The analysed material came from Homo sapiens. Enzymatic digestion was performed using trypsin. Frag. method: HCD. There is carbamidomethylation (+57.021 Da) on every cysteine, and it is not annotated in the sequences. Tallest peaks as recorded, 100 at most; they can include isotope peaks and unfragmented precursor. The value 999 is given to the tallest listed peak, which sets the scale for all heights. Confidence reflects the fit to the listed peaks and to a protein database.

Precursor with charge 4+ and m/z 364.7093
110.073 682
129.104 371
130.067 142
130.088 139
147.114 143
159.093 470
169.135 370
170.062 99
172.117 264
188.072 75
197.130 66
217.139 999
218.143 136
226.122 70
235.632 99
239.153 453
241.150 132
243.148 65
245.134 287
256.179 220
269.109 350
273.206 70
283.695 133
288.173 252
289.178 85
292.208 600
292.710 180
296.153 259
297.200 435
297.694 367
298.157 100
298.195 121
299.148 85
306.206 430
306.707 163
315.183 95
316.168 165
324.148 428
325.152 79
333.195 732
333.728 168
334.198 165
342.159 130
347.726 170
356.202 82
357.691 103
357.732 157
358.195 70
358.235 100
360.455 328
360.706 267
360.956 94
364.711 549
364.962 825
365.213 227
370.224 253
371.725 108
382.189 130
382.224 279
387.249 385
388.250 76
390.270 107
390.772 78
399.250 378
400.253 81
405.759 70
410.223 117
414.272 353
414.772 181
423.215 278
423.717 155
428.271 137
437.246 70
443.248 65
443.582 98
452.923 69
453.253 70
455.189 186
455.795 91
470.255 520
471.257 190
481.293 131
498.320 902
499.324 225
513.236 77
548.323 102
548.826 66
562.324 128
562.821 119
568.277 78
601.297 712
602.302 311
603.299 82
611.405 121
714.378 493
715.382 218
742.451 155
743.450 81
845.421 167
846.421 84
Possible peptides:
#1 VRNKLMIMHWK (confidence 0.99)
Modified residues: none; Chemical formula: C66H110N20O13S2; Theoretical neutral mass: 1454.8003 Da; Precursor mass error: +5.4 ppm; Explained intensity: 75%; Cleavages seen: 10 of 10
Peak labels: imm. H (110.073), y1-H2O+ (129.104), y1-NH3+ (130.088), y1+ (147.114), imm. W (159.093), internal LM-CO (217.139), internal LM-CO iso1 (218.143), y3++ (235.632), b2-NH3+ (239.153), b4-NH3++ (241.150), internal NK (243.148), internal LM (245.134), b2+ (256.179), internal MH (269.109), internal HW-CO (296.153), b5-H2O++ (297.200), b5-NH3++ (297.694), b5-NH3++ iso1 (298.195), b5++ (306.206), b5++ iso1 (306.707), y2-H2O+ (315.183), y2-NH3+ (316.168), internal HW (324.148), internal HW iso1 (325.152), y2+ (333.195), y2+ iso1 (334.198), y5++ (357.691), y5++ iso1 (358.195), parent-NH3++++ (360.455), parent-NH3++++ iso1 (360.706), parent-NH3++++ iso2 (360.956), parent++++ (364.711), parent++++ iso1 (364.962), parent++++ iso2 (365.213), b3+ (370.224), b6++ (371.725), internal RNK (399.250), internal RNK iso1 (400.253), y6++ (423.215), y6++ iso1 (423.717), b7++ (428.271), b10+++ (437.246), y10+++ (452.923), internal MHW (455.189), y3+ (470.255), y3+ iso1 (471.257), b4-NH3+ (481.293), b4+ (498.320), b4+ iso1 (499.324), internal MIMH (513.236), b9++ (562.324), b9++ iso1 (562.821), internal IMHW (568.277), y4+ (601.297), y4+ iso1 (602.302), b5+ (611.405), y5+ (714.378), y5+ iso1 (715.382), b6+ (742.451), b6+ iso1 (743.450), y6+ (845.421), y6+ iso1 (846.421)